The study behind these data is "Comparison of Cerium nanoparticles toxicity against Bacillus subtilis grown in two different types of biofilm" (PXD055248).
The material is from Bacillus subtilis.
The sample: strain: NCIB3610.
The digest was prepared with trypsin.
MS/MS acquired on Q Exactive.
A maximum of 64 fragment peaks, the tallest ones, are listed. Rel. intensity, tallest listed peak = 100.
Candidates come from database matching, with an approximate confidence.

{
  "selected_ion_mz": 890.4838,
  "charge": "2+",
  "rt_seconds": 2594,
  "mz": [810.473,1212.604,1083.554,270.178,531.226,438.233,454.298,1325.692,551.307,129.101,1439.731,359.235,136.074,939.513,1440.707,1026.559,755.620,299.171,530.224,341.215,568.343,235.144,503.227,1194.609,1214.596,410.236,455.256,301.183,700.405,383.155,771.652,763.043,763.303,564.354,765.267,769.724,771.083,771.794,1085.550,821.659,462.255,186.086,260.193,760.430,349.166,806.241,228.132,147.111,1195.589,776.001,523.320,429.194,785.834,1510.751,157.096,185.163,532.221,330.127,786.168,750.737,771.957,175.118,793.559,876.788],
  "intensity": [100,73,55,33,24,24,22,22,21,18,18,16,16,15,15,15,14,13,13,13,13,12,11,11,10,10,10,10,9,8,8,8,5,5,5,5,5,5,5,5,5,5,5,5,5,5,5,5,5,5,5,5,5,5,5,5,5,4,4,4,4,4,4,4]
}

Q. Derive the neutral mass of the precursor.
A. 1778.953 Da. Working: subtract the proton mass 1.00728 from the m/z, then multiply by 2.

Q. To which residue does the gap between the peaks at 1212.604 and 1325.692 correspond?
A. Gap 113.088: leucine or isoleucine (L/I), residue mass 113.084.

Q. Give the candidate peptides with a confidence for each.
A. GVLANIEGSEPGPTVALR (prob. 99%)

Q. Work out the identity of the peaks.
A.
129.101: a2+
157.096: b2+
175.118: y1+
186.086: int. AN
228.132: int. NI
270.178: b3+
341.215: b4+
359.235: y3+
438.233: b5-NH3+
455.256: b5+
551.307: b6-NH3+
568.343: b6+
810.473: y8+
939.513: y9+
1083.554: y11+
1194.609: y12-H2O+
1195.589: y12-NH3+
1212.604: y12+
1325.692: y13+
1439.731: y14+
1510.751: y15+

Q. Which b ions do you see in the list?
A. b2, b3, b4, b5 and b6.

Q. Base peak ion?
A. The ion at m/z 810.473 is y8+, corresponding to the last 8 residues (PGPTVALR), charge 1+.

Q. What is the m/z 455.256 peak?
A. For m/z 455.256, the assignment is b5+: the first 5 residues (GVLAN), charge 1+.